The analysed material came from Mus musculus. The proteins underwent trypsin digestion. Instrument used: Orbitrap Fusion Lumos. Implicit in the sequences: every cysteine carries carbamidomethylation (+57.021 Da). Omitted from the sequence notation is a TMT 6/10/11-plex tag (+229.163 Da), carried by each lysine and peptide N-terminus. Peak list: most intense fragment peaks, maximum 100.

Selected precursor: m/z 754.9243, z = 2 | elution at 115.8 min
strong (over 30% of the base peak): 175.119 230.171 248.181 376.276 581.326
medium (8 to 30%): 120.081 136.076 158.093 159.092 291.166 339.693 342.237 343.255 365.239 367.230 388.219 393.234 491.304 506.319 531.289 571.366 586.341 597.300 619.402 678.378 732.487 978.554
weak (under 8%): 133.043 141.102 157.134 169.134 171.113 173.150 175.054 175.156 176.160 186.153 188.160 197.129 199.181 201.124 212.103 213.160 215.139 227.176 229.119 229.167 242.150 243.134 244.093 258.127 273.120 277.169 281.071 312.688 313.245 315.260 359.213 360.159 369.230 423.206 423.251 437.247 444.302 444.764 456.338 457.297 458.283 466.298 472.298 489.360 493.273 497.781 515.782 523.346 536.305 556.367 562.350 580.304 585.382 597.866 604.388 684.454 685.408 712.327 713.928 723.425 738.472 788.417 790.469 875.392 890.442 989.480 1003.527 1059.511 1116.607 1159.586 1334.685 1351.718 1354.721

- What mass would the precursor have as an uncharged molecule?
  1507.834 Da, the result of (m/z minus 1.00728) times 2.

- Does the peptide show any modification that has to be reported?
  No modification to report.

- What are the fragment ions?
  - y1 +R, 175.12
- y4 +LQD, 531.29
- y7 +LMD, 890.44
- y8 +L, 1003.53
- y9 +L, 1116.61
- b1 +Y, 393.23
- b2 +L, 506.32
- b3 +L, 619.40
- b4 +L, 732.49
- b6 +MD, 978.55
- y1-NH3, 158.09
- y2-NH3, 273.12
- a1, 365.24
- internal LMD, 360.16
- imm Y, 136.08
- tag ion, 230.17

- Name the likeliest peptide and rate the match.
  YLLLMDLQDR (prob. 0.99)
Likely co-fragmented peptide: HVDPPPMVVALYDYTASR (3+, m/z 754.06): b2 466.30, b3 581.33, y5 597.30, b4 678.38, y6 712.33, y7 875.39, y9 1059.51